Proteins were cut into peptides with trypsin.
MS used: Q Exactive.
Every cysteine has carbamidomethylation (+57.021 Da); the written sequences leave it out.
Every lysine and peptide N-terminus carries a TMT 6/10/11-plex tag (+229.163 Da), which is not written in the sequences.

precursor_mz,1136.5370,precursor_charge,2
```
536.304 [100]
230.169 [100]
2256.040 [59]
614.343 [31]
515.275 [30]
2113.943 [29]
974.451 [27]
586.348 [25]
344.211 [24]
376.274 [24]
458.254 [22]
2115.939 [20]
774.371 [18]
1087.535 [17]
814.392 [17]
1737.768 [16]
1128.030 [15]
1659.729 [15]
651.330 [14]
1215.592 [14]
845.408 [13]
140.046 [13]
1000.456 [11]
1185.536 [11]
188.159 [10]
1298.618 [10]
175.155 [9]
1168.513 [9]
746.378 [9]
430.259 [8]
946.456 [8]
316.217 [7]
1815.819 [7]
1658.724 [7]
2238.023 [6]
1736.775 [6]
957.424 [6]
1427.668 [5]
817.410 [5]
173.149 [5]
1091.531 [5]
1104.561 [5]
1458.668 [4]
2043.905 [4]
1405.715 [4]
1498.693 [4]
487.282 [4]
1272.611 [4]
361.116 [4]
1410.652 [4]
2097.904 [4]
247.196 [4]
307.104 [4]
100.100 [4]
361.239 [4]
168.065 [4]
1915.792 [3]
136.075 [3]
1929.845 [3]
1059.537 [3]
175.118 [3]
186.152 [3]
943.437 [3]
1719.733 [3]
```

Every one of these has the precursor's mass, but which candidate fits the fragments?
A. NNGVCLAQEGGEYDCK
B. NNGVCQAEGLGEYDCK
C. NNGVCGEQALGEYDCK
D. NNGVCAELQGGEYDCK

The peptide is NNGVCAELQGGEYDCK (D). Compare the matched b and y ions: 17 for A, 16 for B, 16 for C and 23 for D.

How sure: confident, 99%
Peaks accounted for: 136.075 = Imm-Y, 230.169 = intact tag, 316.217 = a1, 344.211 = b1, 361.116 = internal CAE, 376.274 = y1, 430.259 = a2, 458.254 = b2, 487.282 = a3, 515.275 = b3, 536.304 = y2, 586.348 = a4, 614.343 = b4, 651.330 = y3, 746.378 = a5, 774.371 = b5, 814.392 = y4, 817.410 = a6, 845.408 = b6, 943.437 = y5, 946.456 = a7, 957.424 = b7-NH3, 974.451 = b7, 1000.456 = y6, 1059.537 = a8, 1087.535 = b8, 1128.030 = p-NH3 2+, 1168.513 = y8-NH3, 1185.536 = y8, 1215.592 = b9, 1272.611 = b10, 1298.618 = y9, 1427.668 = y10, 1458.668 = b12, 1498.693 = y11, 1658.724 = y12, 1719.733 = b14-NH3, 1736.775 = b14